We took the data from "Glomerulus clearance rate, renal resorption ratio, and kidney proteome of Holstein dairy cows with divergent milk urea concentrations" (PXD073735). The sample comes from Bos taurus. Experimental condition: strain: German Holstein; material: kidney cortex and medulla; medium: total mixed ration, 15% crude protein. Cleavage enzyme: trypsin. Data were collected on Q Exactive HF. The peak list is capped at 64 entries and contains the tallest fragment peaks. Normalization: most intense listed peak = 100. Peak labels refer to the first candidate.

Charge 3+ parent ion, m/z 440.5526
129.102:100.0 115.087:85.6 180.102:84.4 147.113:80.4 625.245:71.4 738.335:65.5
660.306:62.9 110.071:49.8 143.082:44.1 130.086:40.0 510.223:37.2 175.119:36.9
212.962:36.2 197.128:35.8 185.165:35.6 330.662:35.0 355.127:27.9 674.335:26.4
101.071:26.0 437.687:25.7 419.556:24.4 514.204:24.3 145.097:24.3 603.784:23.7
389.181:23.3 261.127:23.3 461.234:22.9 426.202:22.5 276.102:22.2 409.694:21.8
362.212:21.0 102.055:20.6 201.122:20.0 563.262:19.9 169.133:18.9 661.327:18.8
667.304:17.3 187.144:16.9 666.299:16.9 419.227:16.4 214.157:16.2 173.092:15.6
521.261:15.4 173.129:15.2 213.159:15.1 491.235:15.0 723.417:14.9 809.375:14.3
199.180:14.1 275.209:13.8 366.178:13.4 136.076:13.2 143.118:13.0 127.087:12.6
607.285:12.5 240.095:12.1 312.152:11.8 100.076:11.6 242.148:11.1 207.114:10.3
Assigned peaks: 147.113 [y1 +K], 275.209 [y2 +K], 426.202 [y3 +C[+47.9847]], 563.262 [y4 +H], 660.306 [y5 +P], 330.662 [y5++], 366.178 [y6++ +A], 409.694 [y7++ +S], 603.784 [y10++ +M[+15.9949]QL], 261.127 [b2 +IM[+15.9949]], 389.181 [b3 +Q], 129.102 [y1-H2O], 130.086 [y1-NH3], 521.261 [y9-H2O++], 197.128 [b2-CH4SO], 514.204 [int(PHC[+47.9847]K)], 101.071 [Imm-Q], 110.071 [Imm-H]
Call: IM[+15.9949]QLSAPHC[+47.9847]KK
Posterior probability: 90%
Modified residues: oxidation on M2 and trioxidation on C9; Calculated monoisotopic mass: 1318.6373 Da; Precursor error: -1.0 ppm; Explained intensity: 37%; Protein: 2-aminomuconic semialdehyde dehydrogenase (ALDH8A1, Q0P5F9); Residues whose order the peaks leave open: none